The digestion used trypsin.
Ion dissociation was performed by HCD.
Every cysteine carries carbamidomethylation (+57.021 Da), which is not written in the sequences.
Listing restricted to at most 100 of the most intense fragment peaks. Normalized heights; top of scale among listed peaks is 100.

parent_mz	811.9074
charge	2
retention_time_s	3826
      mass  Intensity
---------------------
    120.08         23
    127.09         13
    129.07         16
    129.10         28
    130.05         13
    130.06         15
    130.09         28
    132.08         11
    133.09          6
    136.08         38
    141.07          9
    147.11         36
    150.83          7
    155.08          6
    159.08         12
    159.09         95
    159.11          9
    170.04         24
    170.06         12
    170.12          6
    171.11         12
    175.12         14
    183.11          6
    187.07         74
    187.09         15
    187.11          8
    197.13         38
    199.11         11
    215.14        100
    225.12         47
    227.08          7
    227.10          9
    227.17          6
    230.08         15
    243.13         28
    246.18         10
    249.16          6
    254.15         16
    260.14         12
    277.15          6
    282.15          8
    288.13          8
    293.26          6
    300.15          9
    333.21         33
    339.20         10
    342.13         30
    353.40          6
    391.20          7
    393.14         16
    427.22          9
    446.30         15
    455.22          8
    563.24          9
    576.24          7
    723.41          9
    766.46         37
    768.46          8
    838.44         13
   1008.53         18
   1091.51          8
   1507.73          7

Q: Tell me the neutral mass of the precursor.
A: 1621.800 Da [(m/z − 1.00728) × 2].

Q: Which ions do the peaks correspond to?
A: y(1)-18 = 129.10; y(1)-17 = 130.09; Imm-Y = 136.08; y(1) = 147.11; GE-28 internal = 159.08; Imm-W = 159.09; SV-28 internal = 159.11; LG internal = 171.11; GE internal = 187.07; SV internal = 187.11; a(2) = 215.14; b(2)-18 = 225.12; DN internal = 230.08; b(2) = 243.13; y(2) = 246.18; YL-28 internal = 249.16; YL internal = 277.15; b(3)-18 = 282.15; b(3) = 300.15; y(3) = 333.21; NYL internal = 391.20; DNY internal = 393.14; y(4) = 446.30; y(6) = 723.41; y(7) = 838.44; y(9) = 1008.53

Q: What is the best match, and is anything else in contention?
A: ELGEWGLDNYLSVK [very strong]

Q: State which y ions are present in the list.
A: y1, y2, y3, y4, y6, y7 and y9.

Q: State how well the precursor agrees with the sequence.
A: The mass error is +0.9 ppm, as the calculated m/z is 811.9067.

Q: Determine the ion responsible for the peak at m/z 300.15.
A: Peak m/z 300.15 -> b(3): the first 3 residues (ELG), charge 1+.

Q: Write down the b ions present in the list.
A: b2 and b3.